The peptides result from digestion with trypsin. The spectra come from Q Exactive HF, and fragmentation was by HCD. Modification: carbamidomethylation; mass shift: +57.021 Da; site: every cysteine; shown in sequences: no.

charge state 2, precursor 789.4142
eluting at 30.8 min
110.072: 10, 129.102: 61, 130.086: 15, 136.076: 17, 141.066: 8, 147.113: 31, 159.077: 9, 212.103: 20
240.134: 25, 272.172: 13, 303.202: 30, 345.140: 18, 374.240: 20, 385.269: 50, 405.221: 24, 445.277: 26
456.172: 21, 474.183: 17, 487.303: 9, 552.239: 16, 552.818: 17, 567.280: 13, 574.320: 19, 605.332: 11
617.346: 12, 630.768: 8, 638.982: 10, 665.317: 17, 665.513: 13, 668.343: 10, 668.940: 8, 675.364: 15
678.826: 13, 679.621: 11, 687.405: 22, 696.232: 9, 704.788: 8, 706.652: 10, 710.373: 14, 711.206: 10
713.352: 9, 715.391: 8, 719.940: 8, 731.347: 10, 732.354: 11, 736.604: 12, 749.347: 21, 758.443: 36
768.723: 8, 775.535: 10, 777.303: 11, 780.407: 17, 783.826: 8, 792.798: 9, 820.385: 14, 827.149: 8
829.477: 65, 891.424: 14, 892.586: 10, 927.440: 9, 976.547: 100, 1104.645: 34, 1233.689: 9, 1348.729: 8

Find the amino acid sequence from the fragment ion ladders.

The neutral mass calculated from the precursor m/z 789.4142 and charge 2+ is 1576.814 Da.

y ladder (C-terminus first), start = water + proton (19.018):
y1 147.113: +128.095 = K
y(n) 303.202: +156.089 = a gap consistent with R, or G + V
y(n) 374.240: +71.038 = A
y(n) 445.277: +71.037 = A
y(n) 574.320: +129.043 = E
y(n) 687.405: +113.085 = L/I
y(n) 758.443: +71.038 = A
y(n) 829.477: +71.034 = A
y(n) 976.547: +147.070 = F
y(n) 1104.645: +128.098 = K
y(n) 1233.689: +129.044 = E
The whole peptide (MH+) lies 344.13 above the last y ion, matching residues not identified by this step

b ladder from the N-terminus, baseline proton = 1.007:
b2 159.077: +158.070 = a gap consistent with A + S, or G + T
b(n) 345.140: +186.063 = a gap consistent with W, or A + D, or E + G
b(n) 474.183: +129.043 = E
b(n) 749.347: +275.164 = a gap consistent with F + K
b(n) 820.385: +71.038 = A
b(n) 891.424: +71.039 = A

Putting the steps together: {158.070}{186.063}EKFAALEAA{156.089}K. This is not a full sequence. Read L as L or I.

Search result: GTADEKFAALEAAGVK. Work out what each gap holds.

158.070 Da is GT, whose residues add up to 158.069.
186.063 Da is AD, whose residues add up to 186.064.
156.089 Da is GV, whose residues add up to 156.090.
Whole peptide: calculated 1576.810 Da, measured 1576.814.

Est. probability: 99%
Ions assigned: y1-H2O at 129.10, y1-NH3 at 130.09, b2-H2O at 141.07, y1 at 147.11, b2 at 159.08, b3-H2O at 212.10, y3 at 303.20, b4 at 345.14, y4 at 374.24, y5 at 445.28, b5-H2O at 456.17, b5 at 474.18, y11^2+ at 552.82, b11^2+ at 567.28, y6 at 574.32, y12^2+ at 617.35, y7 at 687.41, y14^2+ at 710.37, b7 at 749.35, y8 at 758.44, p-H2O^2+ at 780.41, b8 at 820.39, y9 at 829.48, b9 at 891.42, y10 at 976.55, y11 at 1104.65, y12 at 1233.69